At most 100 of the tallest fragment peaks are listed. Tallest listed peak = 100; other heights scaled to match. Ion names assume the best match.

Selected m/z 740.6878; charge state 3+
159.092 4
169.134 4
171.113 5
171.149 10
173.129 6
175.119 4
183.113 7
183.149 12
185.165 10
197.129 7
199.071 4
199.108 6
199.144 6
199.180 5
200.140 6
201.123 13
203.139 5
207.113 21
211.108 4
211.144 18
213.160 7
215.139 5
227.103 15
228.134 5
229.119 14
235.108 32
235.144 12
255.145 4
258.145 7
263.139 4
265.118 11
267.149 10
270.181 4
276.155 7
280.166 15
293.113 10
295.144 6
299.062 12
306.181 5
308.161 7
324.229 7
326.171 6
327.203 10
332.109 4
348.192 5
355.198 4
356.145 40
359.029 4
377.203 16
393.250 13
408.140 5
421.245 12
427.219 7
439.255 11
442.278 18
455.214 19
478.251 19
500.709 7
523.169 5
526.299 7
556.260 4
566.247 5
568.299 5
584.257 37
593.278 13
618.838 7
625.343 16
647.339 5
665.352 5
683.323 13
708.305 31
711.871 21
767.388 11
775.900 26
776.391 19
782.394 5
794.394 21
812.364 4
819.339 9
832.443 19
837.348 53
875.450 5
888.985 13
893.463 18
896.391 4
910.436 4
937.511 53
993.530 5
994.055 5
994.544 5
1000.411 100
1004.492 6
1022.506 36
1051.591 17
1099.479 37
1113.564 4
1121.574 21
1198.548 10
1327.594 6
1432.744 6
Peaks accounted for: y8 1000.411; y7 837.348; internal PEE 356.145; internal PEEVE 584.257; y9 1099.479; b9 1022.506; y6 708.305; b10 1121.574; b7 794.394; internal PEEV 455.214; y4 478.251; internal LP 211.144; b8 893.463; y3 377.203; b2 227.103; internal EV 229.119; internal EV-CO 201.123; internal PEEVEV 683.323; y5 593.278; b4-H2O 421.245; internal LP-CO 183.149; internal VY-CO 235.144; internal YE-CO 265.118; b4 439.255; y10 1198.548; internal YE 293.113; internal VV-CO 171.149; internal VL-CO 185.165; y7-H2O 819.339; internal PV 197.129; y2-H2O 258.145; y8^2+ 500.709; internal VL 213.160; b3-H2O 308.161; y2 276.155; internal VV 199.144; b3 326.171; a2 199.108; b9-H2O 1004.492; y11 1327.594; b8-H2O 875.450; b6 665.352; b6-H2O 647.339; internal YED 408.140; internal YEDD 523.169; internal VY 263.139; internal EV-H2O 211.108; internal PV-CO 169.134; internal DDT 332.109
Top hit: EPVLPEEVEVVYEDDTTEK
Reliability: very high
Molecular formula: C97H150N20O39
Backbone bonds with an ion: 15 of 18
Organism: Acetivibrio thermocellus
Stretches of unproven order: E1-P2, P5-E6, E18-K19

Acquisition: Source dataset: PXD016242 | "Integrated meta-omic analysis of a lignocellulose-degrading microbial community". Recorded for this sample: organism: SEM1b microbial consortium (Ruminiclostridium thermocellum, Coprothermobacter proteolyticus, Methanothermobacter thermautotrophicus and others); material: cells from culture; medium: spruce cellulose medium; time: 38 h. Proteins were subjected to digestion with trypsin. Mass spectrometer Q Exactive, fragmentation HCD.